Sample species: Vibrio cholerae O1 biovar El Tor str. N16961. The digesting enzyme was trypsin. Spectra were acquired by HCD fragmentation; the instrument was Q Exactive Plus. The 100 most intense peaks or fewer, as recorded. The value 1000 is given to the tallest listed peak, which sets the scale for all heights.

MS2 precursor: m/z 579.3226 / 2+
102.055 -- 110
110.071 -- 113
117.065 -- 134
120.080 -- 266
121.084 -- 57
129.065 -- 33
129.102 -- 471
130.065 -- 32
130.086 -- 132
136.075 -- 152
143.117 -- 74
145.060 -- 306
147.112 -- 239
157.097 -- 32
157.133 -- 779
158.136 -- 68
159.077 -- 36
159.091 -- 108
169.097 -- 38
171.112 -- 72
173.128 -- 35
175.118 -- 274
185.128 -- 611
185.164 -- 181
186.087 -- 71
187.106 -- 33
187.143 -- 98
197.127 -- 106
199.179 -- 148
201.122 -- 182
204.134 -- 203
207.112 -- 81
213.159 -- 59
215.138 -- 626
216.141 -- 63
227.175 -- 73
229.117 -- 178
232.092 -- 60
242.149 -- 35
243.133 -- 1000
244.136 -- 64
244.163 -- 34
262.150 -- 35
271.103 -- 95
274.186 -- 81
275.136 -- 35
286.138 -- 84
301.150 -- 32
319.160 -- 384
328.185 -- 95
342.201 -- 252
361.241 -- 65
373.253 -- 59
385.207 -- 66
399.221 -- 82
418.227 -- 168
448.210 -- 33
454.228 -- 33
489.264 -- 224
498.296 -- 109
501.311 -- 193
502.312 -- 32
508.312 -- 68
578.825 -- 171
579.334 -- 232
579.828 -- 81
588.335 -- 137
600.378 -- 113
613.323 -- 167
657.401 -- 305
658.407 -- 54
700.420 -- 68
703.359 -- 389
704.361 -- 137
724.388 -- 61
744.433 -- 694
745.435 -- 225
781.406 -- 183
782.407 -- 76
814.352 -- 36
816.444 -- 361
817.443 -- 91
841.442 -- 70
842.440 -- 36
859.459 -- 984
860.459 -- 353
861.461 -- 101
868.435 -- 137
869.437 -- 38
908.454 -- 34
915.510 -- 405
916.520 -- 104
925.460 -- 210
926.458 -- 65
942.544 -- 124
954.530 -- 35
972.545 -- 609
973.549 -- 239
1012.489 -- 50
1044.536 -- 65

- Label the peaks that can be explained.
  [(102.06, "imm. E"), (129.10, "y1-H2O"), (130.09, "y1-NH3"), (147.11, "y1"), (187.11, "y2-NH3"), (204.13, "y2"), (215.14, "a2"), (216.14, "a2 isotope"), (243.13, "b2"), (244.14, "b2 isotope"), (286.14, "int DVA"), (301.15, "y3-H2O"), (319.16, "y3"), (328.19, "int VID"), (342.20, "b3"), (385.21, "int DVAV"), (399.22, "int IDVA"), (418.23, "y4"), (489.26, "y5"), (588.34, "y6"), (703.36, "y7"), (704.36, "y7 isotope"), (816.44, "y8"), (817.44, "y8 isotope"), (915.51, "y9"), (916.52, "y9 isotope")]

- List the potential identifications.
  LEVIDVAVN[Deamidated]GK [99%]